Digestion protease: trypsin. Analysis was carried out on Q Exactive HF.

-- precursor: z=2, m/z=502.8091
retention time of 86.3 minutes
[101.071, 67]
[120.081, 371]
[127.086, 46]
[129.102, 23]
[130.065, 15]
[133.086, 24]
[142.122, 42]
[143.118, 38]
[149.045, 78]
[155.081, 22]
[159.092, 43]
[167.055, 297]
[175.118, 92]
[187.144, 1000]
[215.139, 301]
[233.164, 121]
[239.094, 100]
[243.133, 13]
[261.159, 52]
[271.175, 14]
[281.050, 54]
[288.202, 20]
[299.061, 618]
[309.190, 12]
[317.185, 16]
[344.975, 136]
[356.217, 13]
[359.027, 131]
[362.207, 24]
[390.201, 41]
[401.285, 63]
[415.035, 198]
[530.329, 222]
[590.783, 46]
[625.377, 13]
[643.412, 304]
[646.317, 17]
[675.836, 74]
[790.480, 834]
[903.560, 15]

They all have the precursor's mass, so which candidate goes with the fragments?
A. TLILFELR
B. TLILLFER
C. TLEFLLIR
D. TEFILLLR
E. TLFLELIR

TLFLELIR, listed as E. Matched b and y ions: 5 for A, 4 for B, 6 for C, 4 for D and 9 for E.

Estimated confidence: confident, 99%
Marked peaks:
m/z 120.08: immonium F
m/z 175.12: y1
m/z 187.14: a2
m/z 215.14: b2
m/z 233.16: internal LF-CO
m/z 243.13: internal LE
m/z 261.16: internal LF
m/z 271.18: y2-NH3
m/z 288.20: y2
m/z 356.22: internal LEL
m/z 362.21: b3
m/z 390.20: internal FLE
m/z 401.29: y3
m/z 530.33: y4
m/z 643.41: y5
m/z 790.48: y6
m/z 903.56: y7